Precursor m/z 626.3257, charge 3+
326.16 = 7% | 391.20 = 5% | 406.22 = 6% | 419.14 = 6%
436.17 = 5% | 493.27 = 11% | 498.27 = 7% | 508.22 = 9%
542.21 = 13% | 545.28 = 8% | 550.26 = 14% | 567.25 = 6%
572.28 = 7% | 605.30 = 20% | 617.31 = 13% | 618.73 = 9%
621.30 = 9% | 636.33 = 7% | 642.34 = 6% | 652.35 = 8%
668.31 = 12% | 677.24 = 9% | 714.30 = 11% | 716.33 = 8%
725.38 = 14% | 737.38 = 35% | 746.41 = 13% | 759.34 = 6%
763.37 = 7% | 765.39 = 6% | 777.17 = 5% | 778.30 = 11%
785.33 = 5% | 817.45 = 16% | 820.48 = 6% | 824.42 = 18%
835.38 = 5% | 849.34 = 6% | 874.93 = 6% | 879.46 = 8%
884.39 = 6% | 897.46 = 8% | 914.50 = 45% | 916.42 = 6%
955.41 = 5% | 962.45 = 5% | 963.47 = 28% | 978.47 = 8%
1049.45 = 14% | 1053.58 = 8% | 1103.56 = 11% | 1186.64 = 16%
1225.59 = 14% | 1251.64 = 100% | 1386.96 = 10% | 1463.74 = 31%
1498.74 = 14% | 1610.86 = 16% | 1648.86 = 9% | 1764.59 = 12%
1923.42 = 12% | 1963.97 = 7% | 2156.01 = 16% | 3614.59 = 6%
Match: KTPSPPEPEPAGTAQKNK
How sure: 0.90
Molecular formula: C81H133N23O28; Matched intensity: 41%; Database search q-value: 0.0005; Taxon: Rattus norvegicus; Measured neutral mass: 1875.955 Da; Order not shown by the fragments: P3-S4, P5-E7, P8-E9, G12-K18
Marked peaks: 746.41 is y7, 817.45 is y8, 914.50 is y9, 1463.74 is y14, 824.42 is y16++, 874.93 is y17++, 737.38 is b7, 963.47 is b9, 897.46 is y9-NH3, 1251.64 is y12-H2O, 493.27 is b5-H2O, 550.26 is internal PPEPE

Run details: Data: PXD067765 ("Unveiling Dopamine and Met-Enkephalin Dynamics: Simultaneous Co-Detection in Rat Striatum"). The sample derives from Rattus norvegicus. Sample conditions: material: striatal slice releasate; extract: C18 microbead capture. Data were acquired on peptides that had not been treated with a protease. Acquisition was done on timsTOF Pro 2.